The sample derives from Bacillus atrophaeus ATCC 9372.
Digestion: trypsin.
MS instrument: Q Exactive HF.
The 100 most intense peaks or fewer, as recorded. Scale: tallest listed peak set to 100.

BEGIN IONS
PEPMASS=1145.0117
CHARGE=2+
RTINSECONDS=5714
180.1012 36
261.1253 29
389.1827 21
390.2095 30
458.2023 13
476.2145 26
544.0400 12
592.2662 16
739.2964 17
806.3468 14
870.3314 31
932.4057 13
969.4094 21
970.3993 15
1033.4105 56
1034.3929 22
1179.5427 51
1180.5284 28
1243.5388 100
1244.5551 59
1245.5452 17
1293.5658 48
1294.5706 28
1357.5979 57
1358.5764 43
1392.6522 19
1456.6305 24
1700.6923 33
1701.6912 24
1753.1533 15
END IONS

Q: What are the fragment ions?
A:
390.2095 → y4
592.2662 → y6 +SD
739.2964 → y7 +M[Oxidation]
870.3314 → y8 +M
1033.4105 → y9 +Y
1243.5388 → y11 +PI
1357.5979 → y12 +N
1456.6305 → y13 +V
1700.6923 → y15 +DE
261.1253 → b2 +LM[Oxidation]
389.1827 → b3 +Q
476.2145 → b4 +S
806.3468 → y8-CH4SO
969.4094 → y9-CH4SO
1179.5427 → y11-CH4SO
1392.6522 → y13-CH4SO
458.2023 → b4-H2O
1701.6912 → y15 iso1

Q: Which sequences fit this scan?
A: LM[Oxidation]QSLDEVNPIYMM[Oxidation]SDSGAR
Confidence: probable, 95%

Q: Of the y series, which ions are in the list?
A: y4, y6, y7, y8, y9, y11, y12, y13 and y15.

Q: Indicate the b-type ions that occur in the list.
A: b2, b3 and b4.

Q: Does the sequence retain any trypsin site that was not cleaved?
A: None present.

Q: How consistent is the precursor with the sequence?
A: Calculated m/z: 1145.0134; error: -1.5 ppm.